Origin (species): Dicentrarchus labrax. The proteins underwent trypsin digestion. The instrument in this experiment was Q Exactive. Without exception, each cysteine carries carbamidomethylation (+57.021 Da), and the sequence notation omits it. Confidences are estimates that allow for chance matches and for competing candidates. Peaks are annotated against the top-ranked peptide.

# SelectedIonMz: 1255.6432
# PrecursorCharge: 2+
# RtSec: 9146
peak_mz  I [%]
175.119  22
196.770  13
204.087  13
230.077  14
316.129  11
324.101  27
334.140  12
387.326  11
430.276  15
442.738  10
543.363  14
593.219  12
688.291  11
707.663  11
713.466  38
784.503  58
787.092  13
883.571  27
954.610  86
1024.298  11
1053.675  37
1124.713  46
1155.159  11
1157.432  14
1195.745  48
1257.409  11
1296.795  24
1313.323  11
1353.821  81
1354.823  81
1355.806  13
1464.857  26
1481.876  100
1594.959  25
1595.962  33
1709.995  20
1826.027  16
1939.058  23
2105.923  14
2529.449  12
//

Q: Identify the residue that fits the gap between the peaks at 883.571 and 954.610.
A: A residue mass of 71.037, that of alanine (A), matches the observed gap of 71.039.

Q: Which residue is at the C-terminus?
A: R (arginine).

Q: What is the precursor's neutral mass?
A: 2509.272 Da, obtained as 2 × (m/z − 1.00728).

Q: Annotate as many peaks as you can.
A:
175.119	y1
430.276	y4
543.363	y5
713.466	y7
784.503	y8
883.571	y9
954.610	y10
1053.675	y11
1124.713	y12
1195.745	y13
1296.795	y14
1353.821	y15
1481.876	y16
1594.959	y17
1709.995	y18
1939.058	y20
324.101	b2
1464.857	y16-NH3
230.077	int. ND
1354.823	y15 iso1
1595.962	y17 iso1

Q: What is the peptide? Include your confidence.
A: {"YCTFNDDIQGTAAVAVAGLLAALR": 0.99}

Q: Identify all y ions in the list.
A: y1, y4, y5, y7, y8, y9, y10, y11, y12, y13, y14, y15, y16, y17, y18 and y20.

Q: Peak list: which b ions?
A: b2.

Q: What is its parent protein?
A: Malic enzyme (me1, A0A8C4EJT9), residues 305 to 328.